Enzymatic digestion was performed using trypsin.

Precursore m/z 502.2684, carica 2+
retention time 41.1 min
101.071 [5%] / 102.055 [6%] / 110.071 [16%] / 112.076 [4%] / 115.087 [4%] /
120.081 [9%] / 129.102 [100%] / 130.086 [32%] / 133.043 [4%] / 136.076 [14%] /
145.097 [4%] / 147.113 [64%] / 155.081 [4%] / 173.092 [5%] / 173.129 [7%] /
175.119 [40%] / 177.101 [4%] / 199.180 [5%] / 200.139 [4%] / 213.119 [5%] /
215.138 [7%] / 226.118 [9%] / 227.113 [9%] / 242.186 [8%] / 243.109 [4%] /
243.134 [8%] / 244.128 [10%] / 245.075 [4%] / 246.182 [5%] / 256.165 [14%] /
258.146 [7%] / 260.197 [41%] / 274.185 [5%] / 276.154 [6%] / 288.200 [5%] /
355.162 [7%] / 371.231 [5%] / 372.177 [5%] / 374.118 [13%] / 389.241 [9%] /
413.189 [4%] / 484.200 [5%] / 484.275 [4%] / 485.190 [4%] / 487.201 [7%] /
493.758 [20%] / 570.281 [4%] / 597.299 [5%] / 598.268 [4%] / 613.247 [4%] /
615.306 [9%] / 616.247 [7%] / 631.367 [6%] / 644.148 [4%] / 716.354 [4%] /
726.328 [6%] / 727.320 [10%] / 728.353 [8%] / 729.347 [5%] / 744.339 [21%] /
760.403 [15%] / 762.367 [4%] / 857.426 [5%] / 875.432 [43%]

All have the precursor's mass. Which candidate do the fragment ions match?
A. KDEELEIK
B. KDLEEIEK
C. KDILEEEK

Best fit: A
In terms of matched b and y ions, the counts are 10 for A, 8 for B and 6 for C.

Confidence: very high, 99%
Peak labels:
- 129.102: y1-H2O
- 147.113: y1
- 875.432: y7
- 260.197: y2
- 130.086: y1-NH3
- 744.339: b6
- 493.758: prec-NH3++
- 760.403: y6
- 374.118: internal DEE
- 244.128: b2
- 727.320: b6-NH3
- 389.241: y3
- 226.118: b2-H2O
- 615.306: b5
- 243.134: internal EL
- 242.186: y2-H2O
- 215.138: internal EL-CO
- 487.201: internal DEEL
- 355.162: b3-H2O
- 726.328: b6-H2O
- 102.055: Imm-E
- 631.367: y5
- 372.177: internal EEL
- 597.299: b5-H2O
- 371.231: y3-H2O
- 857.426: b7
- 484.200: b4-H2O
- 485.190: b4-NH3
- 598.268: b5-NH3
- 245.075: internal DE